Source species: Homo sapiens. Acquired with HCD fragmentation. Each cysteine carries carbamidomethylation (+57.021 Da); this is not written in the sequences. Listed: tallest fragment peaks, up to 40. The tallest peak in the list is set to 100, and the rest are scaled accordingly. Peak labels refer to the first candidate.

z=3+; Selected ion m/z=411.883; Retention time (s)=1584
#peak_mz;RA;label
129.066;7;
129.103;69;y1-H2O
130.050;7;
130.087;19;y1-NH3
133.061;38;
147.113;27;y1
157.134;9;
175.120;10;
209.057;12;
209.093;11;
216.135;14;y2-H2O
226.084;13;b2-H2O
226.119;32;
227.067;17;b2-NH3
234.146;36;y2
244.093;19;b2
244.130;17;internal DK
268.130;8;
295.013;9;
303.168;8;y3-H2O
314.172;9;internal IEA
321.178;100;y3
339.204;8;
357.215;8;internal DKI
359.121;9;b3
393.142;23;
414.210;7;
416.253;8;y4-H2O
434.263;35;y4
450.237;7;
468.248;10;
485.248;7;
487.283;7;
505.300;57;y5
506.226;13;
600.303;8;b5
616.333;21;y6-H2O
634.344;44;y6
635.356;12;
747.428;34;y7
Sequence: DQDKIEALSSK
Match confidence: 99%
Modified residues: none | Elemental formula: C51H88N14O21 | Monoisotopic mass: 1232.6248 Da | Matched intensity: 71% | Measured neutral mass: 1232.627 Da | Residues the ladder does not order: D1-Q2